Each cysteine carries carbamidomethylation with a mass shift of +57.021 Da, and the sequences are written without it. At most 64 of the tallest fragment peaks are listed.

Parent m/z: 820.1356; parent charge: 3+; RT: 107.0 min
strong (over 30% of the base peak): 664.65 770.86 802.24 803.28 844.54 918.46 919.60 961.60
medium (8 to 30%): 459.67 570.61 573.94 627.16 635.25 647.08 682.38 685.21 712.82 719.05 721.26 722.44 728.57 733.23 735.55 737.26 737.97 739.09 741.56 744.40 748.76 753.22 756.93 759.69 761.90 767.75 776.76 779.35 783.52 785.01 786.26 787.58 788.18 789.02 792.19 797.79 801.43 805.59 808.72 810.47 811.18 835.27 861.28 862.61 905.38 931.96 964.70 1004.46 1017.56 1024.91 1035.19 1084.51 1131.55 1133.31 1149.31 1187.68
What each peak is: 664.65 b13++; 721.26 b14++; 733.23 b7; 770.86 b15++; 861.28 b8; 918.46 y8; 919.60 y8 isotope; 1004.46 b20++; 1017.56 y9; 1187.68 y11
ID: TSTSEQVQIALLGLVPVIASIYR
Assignment confidence: strong, 90%
Monoisotopic mass: 2457.3843 Da; Precursor error: +0.3 ppm; Intensity explained: 29%; Bonds covered: 7 of 22

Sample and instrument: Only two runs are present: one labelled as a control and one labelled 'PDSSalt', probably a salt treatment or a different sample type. The peptides come from proteins digested with trypsin. MS2 fragmentation method: CID. Expect fragment mass errors of up to 0.5 m/z.